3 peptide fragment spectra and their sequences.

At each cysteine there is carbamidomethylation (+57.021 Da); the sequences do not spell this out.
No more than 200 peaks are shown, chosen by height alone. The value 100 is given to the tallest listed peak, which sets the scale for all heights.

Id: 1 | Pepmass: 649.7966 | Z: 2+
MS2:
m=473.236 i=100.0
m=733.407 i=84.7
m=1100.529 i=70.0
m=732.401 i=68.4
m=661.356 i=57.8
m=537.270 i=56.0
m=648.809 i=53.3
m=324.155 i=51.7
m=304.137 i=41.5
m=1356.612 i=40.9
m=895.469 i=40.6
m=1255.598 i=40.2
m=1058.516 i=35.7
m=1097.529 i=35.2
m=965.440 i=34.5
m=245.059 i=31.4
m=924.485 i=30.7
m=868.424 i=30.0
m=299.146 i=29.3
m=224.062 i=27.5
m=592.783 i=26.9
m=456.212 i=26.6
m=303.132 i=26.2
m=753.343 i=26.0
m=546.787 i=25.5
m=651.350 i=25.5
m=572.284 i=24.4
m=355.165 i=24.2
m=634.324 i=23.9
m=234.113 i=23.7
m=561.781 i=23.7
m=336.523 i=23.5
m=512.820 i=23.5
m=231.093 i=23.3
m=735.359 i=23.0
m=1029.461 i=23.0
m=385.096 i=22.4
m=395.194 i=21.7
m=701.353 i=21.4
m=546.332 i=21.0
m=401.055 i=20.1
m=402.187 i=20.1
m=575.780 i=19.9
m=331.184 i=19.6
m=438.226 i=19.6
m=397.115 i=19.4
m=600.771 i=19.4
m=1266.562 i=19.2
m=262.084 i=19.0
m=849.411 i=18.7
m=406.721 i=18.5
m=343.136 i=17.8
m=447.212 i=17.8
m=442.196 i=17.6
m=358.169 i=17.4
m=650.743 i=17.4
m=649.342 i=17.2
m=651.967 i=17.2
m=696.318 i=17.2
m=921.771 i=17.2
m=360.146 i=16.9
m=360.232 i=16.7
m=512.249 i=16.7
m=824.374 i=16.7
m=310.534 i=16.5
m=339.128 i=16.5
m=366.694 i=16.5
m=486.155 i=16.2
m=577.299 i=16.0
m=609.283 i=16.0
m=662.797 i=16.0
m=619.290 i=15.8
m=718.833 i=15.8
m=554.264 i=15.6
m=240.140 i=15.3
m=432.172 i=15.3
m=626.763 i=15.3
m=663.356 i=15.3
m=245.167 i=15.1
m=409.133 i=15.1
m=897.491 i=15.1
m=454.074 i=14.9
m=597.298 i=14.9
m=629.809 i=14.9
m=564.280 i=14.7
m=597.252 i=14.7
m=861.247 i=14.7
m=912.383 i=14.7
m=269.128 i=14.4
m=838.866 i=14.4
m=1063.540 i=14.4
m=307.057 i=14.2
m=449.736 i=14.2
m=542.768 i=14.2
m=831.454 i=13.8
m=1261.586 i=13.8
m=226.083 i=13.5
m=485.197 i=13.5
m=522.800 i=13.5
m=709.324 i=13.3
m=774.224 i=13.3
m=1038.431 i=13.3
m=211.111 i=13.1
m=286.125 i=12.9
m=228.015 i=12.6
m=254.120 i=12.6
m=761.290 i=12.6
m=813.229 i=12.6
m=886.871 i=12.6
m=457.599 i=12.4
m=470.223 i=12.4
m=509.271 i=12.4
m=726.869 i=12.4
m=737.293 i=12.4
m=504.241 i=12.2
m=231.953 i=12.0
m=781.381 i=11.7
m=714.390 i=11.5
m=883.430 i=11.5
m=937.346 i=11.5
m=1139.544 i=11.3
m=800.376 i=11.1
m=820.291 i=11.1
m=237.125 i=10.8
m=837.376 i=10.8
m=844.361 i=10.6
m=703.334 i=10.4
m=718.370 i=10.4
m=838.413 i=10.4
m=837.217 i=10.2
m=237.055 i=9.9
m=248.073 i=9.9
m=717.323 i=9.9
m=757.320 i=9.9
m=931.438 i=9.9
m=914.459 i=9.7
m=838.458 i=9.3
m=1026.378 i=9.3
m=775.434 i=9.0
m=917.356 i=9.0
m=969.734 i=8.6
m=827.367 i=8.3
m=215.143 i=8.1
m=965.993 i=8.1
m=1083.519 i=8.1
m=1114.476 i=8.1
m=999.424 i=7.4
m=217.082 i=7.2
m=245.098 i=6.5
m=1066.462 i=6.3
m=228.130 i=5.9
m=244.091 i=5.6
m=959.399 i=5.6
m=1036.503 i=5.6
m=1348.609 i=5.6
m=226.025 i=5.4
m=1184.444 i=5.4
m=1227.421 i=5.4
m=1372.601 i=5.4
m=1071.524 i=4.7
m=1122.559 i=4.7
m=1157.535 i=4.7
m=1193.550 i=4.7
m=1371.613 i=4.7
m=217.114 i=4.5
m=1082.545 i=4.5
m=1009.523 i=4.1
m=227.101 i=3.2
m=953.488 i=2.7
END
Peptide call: SNTEPPEAPAATN - 90%
Peak annotations:
ion	m/z
y2-17	217.08
y2	234.11
b3	303.13
y4-18	358.17
b4	432.17
y5-17	456.21
y5	473.24
y8-17	753.34
y9-18	849.41
y11	1097.53
y12-18	1193.55

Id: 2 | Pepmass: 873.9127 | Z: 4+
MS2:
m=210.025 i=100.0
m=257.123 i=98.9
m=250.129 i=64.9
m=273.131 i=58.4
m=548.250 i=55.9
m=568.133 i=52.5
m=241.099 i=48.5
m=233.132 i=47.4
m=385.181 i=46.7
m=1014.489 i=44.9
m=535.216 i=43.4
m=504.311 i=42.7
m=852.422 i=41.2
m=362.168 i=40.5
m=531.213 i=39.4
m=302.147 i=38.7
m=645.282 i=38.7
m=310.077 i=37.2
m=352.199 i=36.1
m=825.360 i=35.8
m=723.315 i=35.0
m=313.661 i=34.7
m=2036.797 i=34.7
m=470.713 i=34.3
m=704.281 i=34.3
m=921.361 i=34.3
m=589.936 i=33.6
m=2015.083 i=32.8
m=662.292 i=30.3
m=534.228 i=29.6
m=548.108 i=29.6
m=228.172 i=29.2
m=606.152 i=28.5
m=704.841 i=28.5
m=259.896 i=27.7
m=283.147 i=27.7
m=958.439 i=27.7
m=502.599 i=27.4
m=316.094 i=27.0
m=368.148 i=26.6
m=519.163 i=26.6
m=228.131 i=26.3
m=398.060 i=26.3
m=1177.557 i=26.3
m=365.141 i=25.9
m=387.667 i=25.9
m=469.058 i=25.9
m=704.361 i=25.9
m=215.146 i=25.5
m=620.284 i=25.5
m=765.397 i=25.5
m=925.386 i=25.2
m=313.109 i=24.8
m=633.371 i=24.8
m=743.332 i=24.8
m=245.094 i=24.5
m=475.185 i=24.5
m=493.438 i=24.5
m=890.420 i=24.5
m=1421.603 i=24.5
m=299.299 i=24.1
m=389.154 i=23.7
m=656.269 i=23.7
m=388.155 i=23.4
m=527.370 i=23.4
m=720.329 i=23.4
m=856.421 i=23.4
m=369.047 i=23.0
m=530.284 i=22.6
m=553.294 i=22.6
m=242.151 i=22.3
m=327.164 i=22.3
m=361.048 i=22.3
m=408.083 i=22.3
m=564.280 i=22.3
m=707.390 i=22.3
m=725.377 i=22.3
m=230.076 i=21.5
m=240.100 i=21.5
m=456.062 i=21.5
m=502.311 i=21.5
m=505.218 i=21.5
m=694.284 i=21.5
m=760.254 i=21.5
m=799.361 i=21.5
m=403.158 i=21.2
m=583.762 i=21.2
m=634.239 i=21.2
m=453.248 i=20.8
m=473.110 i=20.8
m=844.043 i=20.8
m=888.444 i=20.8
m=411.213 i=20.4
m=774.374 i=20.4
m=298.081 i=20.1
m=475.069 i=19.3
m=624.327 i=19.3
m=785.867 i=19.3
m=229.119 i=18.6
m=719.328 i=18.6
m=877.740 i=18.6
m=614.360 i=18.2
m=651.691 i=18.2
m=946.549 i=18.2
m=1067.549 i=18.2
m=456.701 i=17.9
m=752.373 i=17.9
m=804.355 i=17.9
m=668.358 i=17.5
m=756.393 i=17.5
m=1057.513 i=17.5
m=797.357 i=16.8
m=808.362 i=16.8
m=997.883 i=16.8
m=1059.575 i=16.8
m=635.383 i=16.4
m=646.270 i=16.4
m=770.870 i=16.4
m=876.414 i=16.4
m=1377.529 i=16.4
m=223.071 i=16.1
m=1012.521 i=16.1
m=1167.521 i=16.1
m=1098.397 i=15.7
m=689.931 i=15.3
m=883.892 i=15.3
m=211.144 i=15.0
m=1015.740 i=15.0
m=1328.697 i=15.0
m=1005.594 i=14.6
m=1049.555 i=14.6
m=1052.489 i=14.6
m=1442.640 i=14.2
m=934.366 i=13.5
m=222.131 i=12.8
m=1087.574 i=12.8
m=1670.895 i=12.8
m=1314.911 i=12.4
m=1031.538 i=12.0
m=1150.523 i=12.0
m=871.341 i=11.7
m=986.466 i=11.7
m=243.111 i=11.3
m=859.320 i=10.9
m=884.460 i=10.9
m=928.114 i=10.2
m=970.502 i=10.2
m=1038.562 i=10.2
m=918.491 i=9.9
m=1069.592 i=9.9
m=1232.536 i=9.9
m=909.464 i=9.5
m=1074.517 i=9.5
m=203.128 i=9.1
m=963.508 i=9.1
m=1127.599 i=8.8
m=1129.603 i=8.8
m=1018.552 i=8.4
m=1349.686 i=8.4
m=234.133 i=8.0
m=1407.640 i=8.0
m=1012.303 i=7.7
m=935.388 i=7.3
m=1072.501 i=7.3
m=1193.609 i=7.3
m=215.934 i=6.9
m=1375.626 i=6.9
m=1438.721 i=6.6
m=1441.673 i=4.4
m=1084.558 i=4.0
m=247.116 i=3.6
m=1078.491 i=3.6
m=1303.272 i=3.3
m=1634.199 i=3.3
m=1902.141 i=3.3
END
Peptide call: QQQYYNNINYQQQLQTPYYYSMEPIFK - 90%
Peak annotations:
ion	m/z
b2-17	240.10
b2	257.12
b3-17	368.15
b3	385.18
y4	504.31
b4-17	531.21
b4	548.25
y5	633.37
y10-17(2+)	662.29
b5-17	694.28
y11(2+)	719.33
a6	797.36
b6	825.36
y14(2+)	890.42
y8	1014.49
b8	1052.49
y9	1177.56

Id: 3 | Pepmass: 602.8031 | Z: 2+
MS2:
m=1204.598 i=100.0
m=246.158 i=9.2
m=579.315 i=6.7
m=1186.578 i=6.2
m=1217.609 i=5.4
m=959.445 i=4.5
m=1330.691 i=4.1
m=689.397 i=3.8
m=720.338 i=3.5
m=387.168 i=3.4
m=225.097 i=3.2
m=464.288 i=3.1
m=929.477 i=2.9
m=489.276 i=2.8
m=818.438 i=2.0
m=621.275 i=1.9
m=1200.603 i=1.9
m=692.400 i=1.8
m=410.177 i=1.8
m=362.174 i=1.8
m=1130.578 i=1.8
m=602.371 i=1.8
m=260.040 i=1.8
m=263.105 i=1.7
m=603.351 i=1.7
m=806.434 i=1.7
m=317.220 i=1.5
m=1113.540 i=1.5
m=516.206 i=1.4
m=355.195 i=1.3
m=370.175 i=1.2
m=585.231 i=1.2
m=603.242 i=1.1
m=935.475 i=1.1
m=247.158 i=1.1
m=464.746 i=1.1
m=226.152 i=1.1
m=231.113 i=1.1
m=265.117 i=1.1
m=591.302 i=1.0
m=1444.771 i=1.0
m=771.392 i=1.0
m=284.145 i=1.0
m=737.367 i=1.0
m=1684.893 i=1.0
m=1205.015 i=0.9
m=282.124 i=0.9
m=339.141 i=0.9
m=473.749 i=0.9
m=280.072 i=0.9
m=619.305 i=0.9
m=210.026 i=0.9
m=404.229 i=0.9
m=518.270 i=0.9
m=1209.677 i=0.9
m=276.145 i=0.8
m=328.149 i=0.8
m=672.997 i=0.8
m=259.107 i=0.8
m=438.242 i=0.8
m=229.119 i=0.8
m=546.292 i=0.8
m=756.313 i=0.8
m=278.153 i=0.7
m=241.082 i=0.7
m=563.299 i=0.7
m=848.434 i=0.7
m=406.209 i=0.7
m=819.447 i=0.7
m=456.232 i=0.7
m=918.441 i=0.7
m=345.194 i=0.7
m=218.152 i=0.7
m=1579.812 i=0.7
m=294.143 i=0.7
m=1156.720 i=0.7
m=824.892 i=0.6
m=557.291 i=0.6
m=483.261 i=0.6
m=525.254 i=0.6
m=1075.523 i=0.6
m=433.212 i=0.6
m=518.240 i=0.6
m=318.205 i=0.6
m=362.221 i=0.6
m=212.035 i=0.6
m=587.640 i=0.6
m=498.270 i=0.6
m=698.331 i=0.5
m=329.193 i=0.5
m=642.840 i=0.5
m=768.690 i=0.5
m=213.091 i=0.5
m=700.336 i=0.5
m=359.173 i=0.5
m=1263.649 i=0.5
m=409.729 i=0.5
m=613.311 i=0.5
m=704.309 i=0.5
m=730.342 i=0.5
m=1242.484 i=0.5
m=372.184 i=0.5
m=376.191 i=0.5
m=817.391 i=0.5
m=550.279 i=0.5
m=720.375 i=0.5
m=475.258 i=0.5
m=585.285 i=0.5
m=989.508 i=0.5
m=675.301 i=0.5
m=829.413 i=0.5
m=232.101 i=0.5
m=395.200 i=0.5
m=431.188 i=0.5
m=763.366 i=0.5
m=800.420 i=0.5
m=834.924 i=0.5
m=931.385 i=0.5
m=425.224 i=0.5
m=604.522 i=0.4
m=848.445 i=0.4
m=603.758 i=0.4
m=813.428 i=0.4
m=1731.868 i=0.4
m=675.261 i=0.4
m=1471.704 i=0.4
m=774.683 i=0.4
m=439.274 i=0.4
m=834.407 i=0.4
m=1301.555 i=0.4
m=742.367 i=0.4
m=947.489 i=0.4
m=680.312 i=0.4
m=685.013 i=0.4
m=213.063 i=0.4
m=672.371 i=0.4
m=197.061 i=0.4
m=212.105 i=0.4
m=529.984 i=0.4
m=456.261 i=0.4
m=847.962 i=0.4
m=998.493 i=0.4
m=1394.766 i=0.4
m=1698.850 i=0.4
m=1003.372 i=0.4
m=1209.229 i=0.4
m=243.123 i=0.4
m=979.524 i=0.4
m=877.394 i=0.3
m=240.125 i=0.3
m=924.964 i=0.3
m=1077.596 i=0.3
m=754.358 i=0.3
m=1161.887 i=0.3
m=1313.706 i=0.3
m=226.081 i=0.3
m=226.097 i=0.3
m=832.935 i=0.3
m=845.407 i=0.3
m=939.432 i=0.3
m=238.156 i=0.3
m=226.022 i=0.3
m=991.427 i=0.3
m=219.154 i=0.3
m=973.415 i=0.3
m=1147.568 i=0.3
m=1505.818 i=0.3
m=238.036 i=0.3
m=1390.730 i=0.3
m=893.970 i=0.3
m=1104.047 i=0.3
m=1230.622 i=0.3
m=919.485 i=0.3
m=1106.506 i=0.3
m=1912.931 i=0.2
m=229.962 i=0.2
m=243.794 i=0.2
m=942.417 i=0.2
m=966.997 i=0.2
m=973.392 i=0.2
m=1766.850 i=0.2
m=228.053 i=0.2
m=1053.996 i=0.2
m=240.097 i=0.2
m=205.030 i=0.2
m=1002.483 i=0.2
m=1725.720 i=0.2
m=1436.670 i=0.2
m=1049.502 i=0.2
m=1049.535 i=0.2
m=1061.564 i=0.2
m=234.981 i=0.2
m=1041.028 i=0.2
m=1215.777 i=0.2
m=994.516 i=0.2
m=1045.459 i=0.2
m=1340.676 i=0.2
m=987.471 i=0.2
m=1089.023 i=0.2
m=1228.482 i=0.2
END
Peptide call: [-17.0265]-QFQESLKDAR - 90%
Peak annotations:
ion	m/z
a2	231.11
y2	246.16
b2	259.11
a3	359.17
b3	387.17
y7(2+)	409.73
y8-18(2+)	464.75
y8(2+)	473.75
y4	489.28
b4	516.21
b5-18	585.23
y6-17	672.37
y6	689.40
y7-18	800.42
y7	818.44
y7 M+1	819.45
y8-17	929.48
b8-17	942.42
b8	959.45
prec	1204.60

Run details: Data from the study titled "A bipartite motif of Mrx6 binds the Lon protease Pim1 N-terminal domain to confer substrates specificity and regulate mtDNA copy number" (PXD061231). The biological material was derived from Saccharomyces cerevisiae. The study asks how the Pet20-domain protein Mrx6, with Pet20 and Mam33, regulates mitochondrial DNA copy number in budding yeast through the Lon protease Pim1. Mitochondrial proteomes and immunoprecipitates from wild-type and mutant strains were analysed by LC-MS/MS to find proteins stabilised when the Mrx6-Pim1 interaction is lost. Protease for the digest: trypsin. Instrument of acquisition: impact II. Fragment m/z values are singly charged equivalents where a charge could be assigned, and as recorded otherwise.